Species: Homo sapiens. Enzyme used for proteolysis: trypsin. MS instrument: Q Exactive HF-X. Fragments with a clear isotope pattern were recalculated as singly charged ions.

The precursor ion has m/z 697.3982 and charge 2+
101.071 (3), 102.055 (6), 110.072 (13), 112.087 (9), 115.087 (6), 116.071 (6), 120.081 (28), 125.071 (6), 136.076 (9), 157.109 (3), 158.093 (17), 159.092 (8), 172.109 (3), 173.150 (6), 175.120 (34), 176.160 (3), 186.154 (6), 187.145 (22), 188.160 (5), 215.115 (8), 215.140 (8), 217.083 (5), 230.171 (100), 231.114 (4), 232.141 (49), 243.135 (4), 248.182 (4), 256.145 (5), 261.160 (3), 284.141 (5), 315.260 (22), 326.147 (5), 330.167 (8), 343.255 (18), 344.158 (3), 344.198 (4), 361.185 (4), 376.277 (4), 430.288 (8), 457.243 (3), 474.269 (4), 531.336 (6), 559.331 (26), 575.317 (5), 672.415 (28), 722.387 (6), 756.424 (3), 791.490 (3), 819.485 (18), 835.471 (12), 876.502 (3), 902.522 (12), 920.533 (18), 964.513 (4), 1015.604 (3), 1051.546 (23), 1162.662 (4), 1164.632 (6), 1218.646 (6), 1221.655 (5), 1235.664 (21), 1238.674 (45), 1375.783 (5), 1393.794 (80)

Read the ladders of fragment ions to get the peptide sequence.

Precursor m/z = 697.3982, charge = 2+, neutral mass = 1392.782 Da.

y series read C-terminus first; origin at water plus a proton (19.018):
y1 175.120: +156.102 = R
y2 232.141: +57.021 = G
y3 361.185: +129.044 = E
y4 474.269: +113.084 = L/I
y5 575.317: +101.048 = T
y6 722.387: +147.070 = F
y7 835.471: +113.084 = L/I
y8 964.513: +129.042 = E
y9 1051.546: +87.033 = S
How far from the last y ion to MH+? 342.24 = L/I with the terminal +229.16

From a start of one proton (1.007), the b ions read from the N-terminal end:
b1 343.255: +342.248 = L/I with the terminal +229.16
b2 430.288: +87.033 = S
b3 559.331: +129.043 = E
b4 672.415: +113.084 = L/I
b5 819.485: +147.070 = F
b6 920.533: +101.048 = T
b8 1162.662: +242.129 = a gap that fits E + L/I (order open)
Spacing between the final b ion and MH+ minus water: 213.12 = a gap that fits G + R, or N + V (order open)

The match is (tmt)-ISELFTLEGR (calculated mass 1392.782 Da). Note that the steps do not separate L from I.

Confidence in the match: 0.99
Peak labels:
- 230.171: intact tag
- 1393.794: precursor
- 232.141: y2
- 175.120: y1
- 120.081: immonium F
- 672.415: b4
- 559.331: b3
- 1051.546: y9
- 315.260: a1
- 187.145: TL-CO internal
- 920.533: b6
- 819.485: b5
- 343.255: b1
- 158.093: y1-NH3
- 835.471: y7
- 902.522: b6-H2O
- 112.087: immonium R-NH3
- 215.140: TL internal
- 330.167: SEL internal
- 430.288: b2
- 215.115: y2-NH3
- 531.336: a3
- 722.387: y6
- 102.055: immonium E
- 575.317: y5
- 217.083: SE internal
- 243.135: EL internal
- 964.513: y8
- 361.185: y3
- 1162.662: b8
- 474.269: y4
- 344.158: y3-NH3
- 157.109: y1-H2O
- 791.490: a5
- 261.160: LF internal
- 457.243: y4-NH3
- 1015.604: b7-H2O